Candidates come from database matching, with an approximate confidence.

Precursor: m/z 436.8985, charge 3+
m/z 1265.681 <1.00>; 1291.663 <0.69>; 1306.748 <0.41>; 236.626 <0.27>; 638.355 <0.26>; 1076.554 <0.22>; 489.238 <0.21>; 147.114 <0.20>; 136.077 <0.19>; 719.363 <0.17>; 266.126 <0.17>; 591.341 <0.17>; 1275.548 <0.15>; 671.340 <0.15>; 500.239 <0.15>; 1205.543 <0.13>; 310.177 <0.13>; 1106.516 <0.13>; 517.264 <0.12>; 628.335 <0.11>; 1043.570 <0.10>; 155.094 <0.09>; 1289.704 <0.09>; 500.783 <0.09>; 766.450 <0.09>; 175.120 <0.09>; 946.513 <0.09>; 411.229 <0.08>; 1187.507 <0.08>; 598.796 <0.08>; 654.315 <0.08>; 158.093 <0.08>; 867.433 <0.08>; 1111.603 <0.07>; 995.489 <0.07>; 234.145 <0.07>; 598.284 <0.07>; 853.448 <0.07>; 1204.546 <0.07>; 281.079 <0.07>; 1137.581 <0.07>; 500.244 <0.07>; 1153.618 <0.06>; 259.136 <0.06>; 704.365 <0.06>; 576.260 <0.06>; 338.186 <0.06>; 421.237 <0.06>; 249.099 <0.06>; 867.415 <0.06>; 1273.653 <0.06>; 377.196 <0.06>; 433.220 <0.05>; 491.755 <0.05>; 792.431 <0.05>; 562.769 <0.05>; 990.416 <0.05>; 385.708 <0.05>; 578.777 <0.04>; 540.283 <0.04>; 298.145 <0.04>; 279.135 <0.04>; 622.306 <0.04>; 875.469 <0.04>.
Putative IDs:
1. HQPHK[+43.0058]VTQYK	fairly confident
Theoretical neutral mass: 1307.6735 Da | Mass error: +0.2 ppm | Cleavages seen: 7 of 9 | Measured neutral mass: 1307.674 Da | Order not shown by the fragments: H1-Q2, T7-Q8
Matched peaks:
mz,ion
136.077,Y immonium
147.114,y1
249.099,b2-NH3
266.126,b2
310.177,y2
377.196,b6-NH3²⁺
385.708,b6²⁺
500.239,b4
638.355,y5
654.315,b5-NH3
671.340,b5
792.431,y6-NH3
853.448,b7-H2O
946.513,y7
1043.570,y8
1153.618,y9-H2O

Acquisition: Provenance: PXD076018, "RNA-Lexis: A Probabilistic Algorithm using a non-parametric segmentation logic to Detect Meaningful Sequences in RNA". The sample was prepared from Homo sapiens. The proteins had been digested by trypsin. Acquisition instrument: Orbitrap Exploris 480. Fragments with a clear isotope pattern were recalculated as singly charged ions.